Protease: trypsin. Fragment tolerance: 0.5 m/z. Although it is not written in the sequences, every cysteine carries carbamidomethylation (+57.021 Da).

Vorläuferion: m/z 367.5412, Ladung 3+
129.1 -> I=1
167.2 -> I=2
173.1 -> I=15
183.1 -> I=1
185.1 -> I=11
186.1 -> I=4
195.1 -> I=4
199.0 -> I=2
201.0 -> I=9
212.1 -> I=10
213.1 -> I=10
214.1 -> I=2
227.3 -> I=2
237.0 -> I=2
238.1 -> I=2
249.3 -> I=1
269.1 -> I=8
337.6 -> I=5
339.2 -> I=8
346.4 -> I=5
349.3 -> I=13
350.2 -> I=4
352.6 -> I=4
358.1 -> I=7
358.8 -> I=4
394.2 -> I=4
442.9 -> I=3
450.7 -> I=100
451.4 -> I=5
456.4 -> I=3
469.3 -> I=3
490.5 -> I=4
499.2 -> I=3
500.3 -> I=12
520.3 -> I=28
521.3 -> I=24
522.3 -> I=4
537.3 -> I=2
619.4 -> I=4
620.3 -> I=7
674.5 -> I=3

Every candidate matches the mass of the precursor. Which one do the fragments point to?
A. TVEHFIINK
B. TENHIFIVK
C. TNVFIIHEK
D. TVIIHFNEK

Candidate D. Tally of matched b and y ions: 3 for A, 3 for B, 2 for C and 9 for D.

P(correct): 0.99
Peak identities: y7^2+ at 450.7; y4-NH3 at 520.3; a2 at 173.1; y8^2+ at 500.3; b2 at 201.0; y4^2+ at 269.1; y5^2+ at 337.6; y6^2+ at 394.2; y5 at 674.5; y4 at 537.3